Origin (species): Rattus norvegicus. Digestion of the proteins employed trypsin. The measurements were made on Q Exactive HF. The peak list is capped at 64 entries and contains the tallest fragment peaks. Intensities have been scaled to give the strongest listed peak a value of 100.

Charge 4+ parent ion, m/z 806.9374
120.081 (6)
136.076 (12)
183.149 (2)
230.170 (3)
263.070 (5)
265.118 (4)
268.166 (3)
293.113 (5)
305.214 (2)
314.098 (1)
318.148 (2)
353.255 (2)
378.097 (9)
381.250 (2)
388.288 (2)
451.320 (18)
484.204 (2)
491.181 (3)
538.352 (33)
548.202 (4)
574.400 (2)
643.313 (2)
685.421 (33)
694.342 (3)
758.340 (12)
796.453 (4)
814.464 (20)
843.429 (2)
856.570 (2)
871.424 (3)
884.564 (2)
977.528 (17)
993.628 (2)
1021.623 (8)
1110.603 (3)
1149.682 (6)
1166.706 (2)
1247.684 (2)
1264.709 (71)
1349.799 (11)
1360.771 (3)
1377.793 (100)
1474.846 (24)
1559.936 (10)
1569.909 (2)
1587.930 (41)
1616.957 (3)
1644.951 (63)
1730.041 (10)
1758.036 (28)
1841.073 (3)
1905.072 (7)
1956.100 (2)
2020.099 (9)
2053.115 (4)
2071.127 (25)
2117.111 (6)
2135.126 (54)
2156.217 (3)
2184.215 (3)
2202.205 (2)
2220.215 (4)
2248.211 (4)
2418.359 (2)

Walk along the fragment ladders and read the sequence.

Precursor (4+) at m/z 806.9374: neutral mass 3223.720 Da.

The y ions, taken from the C-terminus, build up from water plus a proton (19.018):
y1 451.320: +432.302 = K(+304.21)
y2 538.352: +87.032 = S
y3 685.421: +147.069 = F
y4 814.464: +129.043 = E
y5 977.528: +163.064 = Y
How far from the last y ion to MH+? 2247.20 = an open gap

From a start of one proton (1.007), the b ions read from the N-terminal end:
b2 574.400: +573.393 = a gap that could be L/I + R, after taking off the terminal +304.21
b? 884.564: +310.164 = an open gap
b? 1021.623: +137.059 = H
b? 1149.682: +128.059 = Q
b? 1264.709: +115.027 = D
b? 1377.793: +113.084 = L/I
b? 1474.846: +97.053 = P
b? 1587.930: +113.084 = L/I
b? 1644.951: +57.021 = G
b? 1758.036: +113.085 = L/I
b? 1905.072: +147.036 = M(+15.99)
b? 2020.099: +115.027 = D
b? 2135.126: +115.027 = D
b? 2248.211: +113.085 = L/I

Together the steps give [573.393 Da][310.164 Da]HQDLPLGLM[Oxidation]DDLYEFSK[TMTpro], with each open stretch written as its mass. L is written for L/I.

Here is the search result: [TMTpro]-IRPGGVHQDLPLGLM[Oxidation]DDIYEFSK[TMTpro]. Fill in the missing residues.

- [TMTpro]-IR: calculated 573.392, observed 573.393
- PGGV: calculated 310.164, observed 310.164
The whole peptide comes to 3223.720 Da, against 3223.720 measured.

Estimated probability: 0.99
Peaks accounted for:
- b10, 1377.793
- b9, 1264.709
- b13, 1644.951
- b17, 2135.126
- b12, 1587.930
- y2, 538.352
- y3, 685.421
- b14, 1758.036
- b17-CH4SO, 2071.127
- b11, 1474.846
- y4, 814.464
- y1, 451.320
- y5, 977.528
- immonium Y, 136.076
- a10, 1349.799
- a14, 1730.041
- a12, 1559.936
- internal-M[Oxidation]DD, 378.097
- b16, 2020.099
- b7, 1021.623
- b15, 1905.072
- immonium F, 120.081
- b8, 1149.682
- b17-H2O, 2117.111
- internal-M[Oxidation]D, 263.070
- internal-YE, 293.113
- y4-H2O, 796.453
- b18, 2248.211
- a18, 2220.215
- internal-YE-CO, 265.118
- internal-PLG, 268.166
- a13, 1616.957
- internal-LM[Oxidation]DD, 491.181
- b18-CH4SO, 2184.215
- b10-NH3, 1360.771
- b15-CH4SO, 1841.073
- b9-NH3, 1247.684
- b12-H2O, 1569.909
- tag ion, 305.214
- b16-CH4SO, 1956.100
- internal-PLGLM[Oxidation]D, 643.313
- b6, 884.564
- a7, 993.628
- internal-GLM[Oxidation], 318.148
- internal-LPLG, 381.250
- a6, 856.570
- b2, 574.400